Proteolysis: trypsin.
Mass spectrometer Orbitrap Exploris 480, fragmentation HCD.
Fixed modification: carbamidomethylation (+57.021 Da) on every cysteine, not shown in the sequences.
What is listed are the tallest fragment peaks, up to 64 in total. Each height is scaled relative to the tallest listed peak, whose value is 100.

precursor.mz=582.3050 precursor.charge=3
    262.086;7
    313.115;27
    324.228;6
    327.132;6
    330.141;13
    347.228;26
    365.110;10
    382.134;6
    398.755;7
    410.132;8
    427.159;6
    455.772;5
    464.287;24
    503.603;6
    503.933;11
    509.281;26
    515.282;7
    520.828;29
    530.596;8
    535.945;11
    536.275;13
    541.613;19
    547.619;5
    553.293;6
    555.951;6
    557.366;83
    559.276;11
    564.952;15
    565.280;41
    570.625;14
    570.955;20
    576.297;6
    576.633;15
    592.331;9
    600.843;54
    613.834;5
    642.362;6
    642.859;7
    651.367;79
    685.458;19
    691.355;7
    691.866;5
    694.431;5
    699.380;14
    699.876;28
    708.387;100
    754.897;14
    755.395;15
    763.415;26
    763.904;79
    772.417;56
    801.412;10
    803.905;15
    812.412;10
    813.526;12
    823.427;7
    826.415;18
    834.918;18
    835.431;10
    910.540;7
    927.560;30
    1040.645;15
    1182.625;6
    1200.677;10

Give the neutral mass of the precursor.
1743.893 Da, where the mass equals 3 times (m/z − 1.00728).

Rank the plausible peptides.
SNQNTCLNQKPIISK
Confidence: 99%

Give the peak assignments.
262.086: internal TC, 313.115: b3-NH3, 324.228: internal PII, 330.141: b3, 347.228: y3, 427.159: b4-NH3, 455.772: y8-NH3++, 464.287: y8++, 515.282: y13+++, 520.828: y9++, 553.293: y14+++, 557.366: y5, 576.297: prec-H2O+++, 576.633: prec-NH3+++, 592.331: y10-NH3++, 600.843: y10++, 642.362: y11-H2O++, 642.859: y11-NH3++, 651.367: y11++, 685.458: y6, 699.380: y12-H2O++, 699.876: y12-NH3++, 708.387: y12++, 763.415: y13-H2O++, 763.904: y13-NH3++, 772.417: y13++, 813.526: y7, 910.540: y8-NH3, 927.560: y8, 1040.645: y9, 1200.677: y10